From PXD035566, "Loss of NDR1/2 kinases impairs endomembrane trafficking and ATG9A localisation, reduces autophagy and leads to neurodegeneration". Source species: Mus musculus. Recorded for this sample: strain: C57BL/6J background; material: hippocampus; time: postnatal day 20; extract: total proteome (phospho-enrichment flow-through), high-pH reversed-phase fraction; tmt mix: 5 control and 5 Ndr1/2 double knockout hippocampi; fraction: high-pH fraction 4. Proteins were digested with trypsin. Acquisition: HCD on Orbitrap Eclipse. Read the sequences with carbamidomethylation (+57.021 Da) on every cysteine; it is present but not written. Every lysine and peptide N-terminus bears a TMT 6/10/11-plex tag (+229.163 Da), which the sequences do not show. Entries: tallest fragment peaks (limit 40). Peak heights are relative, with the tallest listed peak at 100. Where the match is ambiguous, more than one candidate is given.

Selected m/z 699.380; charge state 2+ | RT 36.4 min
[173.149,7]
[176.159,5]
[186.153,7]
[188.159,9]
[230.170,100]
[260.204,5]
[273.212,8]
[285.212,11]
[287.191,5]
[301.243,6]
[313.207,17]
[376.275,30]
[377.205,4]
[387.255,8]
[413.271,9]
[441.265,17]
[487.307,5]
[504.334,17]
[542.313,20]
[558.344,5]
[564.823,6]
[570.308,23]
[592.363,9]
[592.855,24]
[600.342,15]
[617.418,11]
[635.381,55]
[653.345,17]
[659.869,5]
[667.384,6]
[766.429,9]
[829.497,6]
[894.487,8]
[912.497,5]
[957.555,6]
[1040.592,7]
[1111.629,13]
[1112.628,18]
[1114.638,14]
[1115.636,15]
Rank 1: M[Oxidation]QEM[Oxidation]LQK
P(correct): 0.90
Molecular formula: C53[13C]8H106N12[15N]2O18S2 | Monoisotopic mass: 1396.7460 Da | Intensity explained: 40% | Backbone bonds with an ion: 4 of 6 | Organism: Mus musculus | Observed mass: 1396.745 Da | Residues the ladder does not order: Q2-M4
Peak identities: 230.170: intact tag, 376.275: y(1), 570.308: b(3)-64, 504.334: y(2), 441.265: b(2)-64, 617.418: y(3), 957.555: y(6)-64, 829.497: y(5)-64, 667.384: prec-64(2+), 487.307: y(2)-17, 377.205: b(1)